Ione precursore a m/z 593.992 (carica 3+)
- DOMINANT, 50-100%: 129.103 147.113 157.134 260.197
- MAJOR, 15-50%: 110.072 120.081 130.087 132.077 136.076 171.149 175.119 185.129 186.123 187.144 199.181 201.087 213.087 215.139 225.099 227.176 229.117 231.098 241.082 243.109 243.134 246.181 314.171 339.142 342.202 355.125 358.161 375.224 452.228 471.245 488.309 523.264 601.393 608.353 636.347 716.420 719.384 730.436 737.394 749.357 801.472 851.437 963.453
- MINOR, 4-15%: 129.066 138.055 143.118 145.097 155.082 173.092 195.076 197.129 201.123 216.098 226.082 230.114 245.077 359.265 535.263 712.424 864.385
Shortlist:
1) ALSHNITNQAEIIDLK, probability 0.99
Modified residues: none; Formula: C77H130N22O26; Calculated monoisotopic mass: 1778.9527 Da; Share of listed intensity explained: 54%; Bonds covered: 12 of 15; Observed mass: 1778.954 Da
Peak identities: 147.113 = y(1), 260.197 = y(2), 375.224 = y(3), 488.309 = y(4), 601.393 = y(5), 730.436 = y(6), 801.472 = y(7), 185.129 = b(2), 523.264 = b(5), 636.347 = b(6), 737.394 = b(7), 851.437 = b(8), 129.103 = y(1)-H2O, 130.087 = y(1)-NH3, 712.424 = y(6)-H2O, 719.384 = b(7)-H2O, 157.134 = a(2), 608.353 = a(6), 314.171 = int(AEI), 339.142 = int(SHN), 342.202 = int(IID), 452.228 = int(LSHN), 471.245 = int(EIID), 110.072 = Imm-H

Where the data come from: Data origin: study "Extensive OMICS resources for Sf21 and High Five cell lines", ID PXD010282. The study's record names Spodoptera frugiperda and Trichoplusia ni. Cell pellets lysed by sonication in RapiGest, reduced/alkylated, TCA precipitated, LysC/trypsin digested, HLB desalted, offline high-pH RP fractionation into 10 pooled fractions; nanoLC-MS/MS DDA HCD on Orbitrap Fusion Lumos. Experimental condition: strain: Sf21; material: cells; extract: tryptic peptides, high pH reversed-phase prefractionated; method: MaxQuant Andromeda peak list, HCD FTMS. Proteins were subjected to digestion with trypsin. The software merged each recognised isotope cluster into one peak at charge 1.